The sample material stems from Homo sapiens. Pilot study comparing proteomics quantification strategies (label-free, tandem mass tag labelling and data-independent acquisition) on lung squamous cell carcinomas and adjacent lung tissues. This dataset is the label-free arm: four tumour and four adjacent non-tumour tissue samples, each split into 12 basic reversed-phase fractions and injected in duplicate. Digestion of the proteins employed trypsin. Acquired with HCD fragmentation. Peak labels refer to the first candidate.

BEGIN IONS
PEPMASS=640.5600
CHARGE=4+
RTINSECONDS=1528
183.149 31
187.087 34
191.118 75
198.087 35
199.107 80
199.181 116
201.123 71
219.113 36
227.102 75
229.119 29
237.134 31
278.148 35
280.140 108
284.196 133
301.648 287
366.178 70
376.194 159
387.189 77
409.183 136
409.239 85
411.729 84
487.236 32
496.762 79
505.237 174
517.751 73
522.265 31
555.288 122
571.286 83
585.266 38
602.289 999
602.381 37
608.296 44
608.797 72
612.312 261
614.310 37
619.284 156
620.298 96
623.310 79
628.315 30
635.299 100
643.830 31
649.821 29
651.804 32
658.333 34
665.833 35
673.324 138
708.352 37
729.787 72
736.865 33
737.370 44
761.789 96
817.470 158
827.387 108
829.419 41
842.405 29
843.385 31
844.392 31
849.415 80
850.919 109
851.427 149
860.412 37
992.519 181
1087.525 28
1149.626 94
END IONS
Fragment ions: 280.140 [b2] | 301.648 [y5++] | 376.194 [y3] | 387.189 [internal TGID] | 409.183 [b3] | 505.237 [y4] | 522.265 [b4] | 585.266 [y5-NH3] | 602.289 [y5] | 608.296 [b10++] | 673.324 [y6] | 708.352 [b12++] | 736.865 [b13++] | 737.370 [b13++ isotope] | 842.405 [b15-NH3++] | 850.919 [b15++] | 851.427 [b15++ isotope] | 1087.525 [b9]
Assignment: [+43.0058]-VHELKEHNGQVTGIDWAPESNR - strong
Mass error: -6.0 ppm
Intensity explained: 44%
Backbone bonds with an ion: 12 of 21
From protein: Actin-related protein 2/3 complex subunit 1B (ARPC1B, O15143)
Taxon: Homo sapiens
Order not fixed by the main ion series: V1-H2, K5-G9, V11-T12, I14-D15, S20-R22